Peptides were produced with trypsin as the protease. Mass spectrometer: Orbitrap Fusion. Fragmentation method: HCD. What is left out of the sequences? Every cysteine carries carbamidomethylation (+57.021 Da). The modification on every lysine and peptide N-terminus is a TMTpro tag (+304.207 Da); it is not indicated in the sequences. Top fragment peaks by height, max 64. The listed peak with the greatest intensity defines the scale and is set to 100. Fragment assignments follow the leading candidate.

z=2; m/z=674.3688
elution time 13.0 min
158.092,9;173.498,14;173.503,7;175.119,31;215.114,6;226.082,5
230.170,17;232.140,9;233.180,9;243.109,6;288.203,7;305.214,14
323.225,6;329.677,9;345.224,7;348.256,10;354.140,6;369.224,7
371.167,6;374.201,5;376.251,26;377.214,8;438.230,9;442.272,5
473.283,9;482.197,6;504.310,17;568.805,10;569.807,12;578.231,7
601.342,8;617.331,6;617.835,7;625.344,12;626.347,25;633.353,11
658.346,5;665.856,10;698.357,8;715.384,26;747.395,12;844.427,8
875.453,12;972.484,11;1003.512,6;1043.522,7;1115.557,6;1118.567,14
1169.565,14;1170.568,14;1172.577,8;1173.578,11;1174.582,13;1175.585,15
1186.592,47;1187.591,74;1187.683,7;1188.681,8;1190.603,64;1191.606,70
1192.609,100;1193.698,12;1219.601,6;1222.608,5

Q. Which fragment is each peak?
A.
  158.092 y(1)-NH3+
  175.119 y(1)+
  215.114 y(2)-NH3+
  232.140 y(2)+
  305.214 intact tag
  345.224 y(3)+
  348.256 a(1)+
  371.167 int(NQQ)
  376.251 b(1)+
  473.283 y(4)+
  504.310 b(2)+
  601.342 y(5)+
  633.353 b(3)+
  665.856 precursor-NH3++
  698.357 y(6)-NH3+
  715.384 y(6)+
  747.395 b(4)+
  844.427 y(7)+
  875.453 b(5)+
  972.484 y(8)+
  1003.512 b(6)+

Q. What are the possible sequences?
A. AQENQQIGR
Est. probability: 0.99
Not ruled out: -

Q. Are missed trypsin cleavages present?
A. Missed sites: 0.

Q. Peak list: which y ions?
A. y1, y2, y3, y4, y5, y6, y7 and y8.

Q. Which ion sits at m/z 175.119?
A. m/z 175.119 corresponds to y(1)+, i.e. the last residue (R), charge 1+.

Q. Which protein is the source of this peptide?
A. DDHD domain containing 2 (Ddhd2, D3ZJ91), residues 256 to 264; the same sequence is also encoded elsewhere (other genes: 1).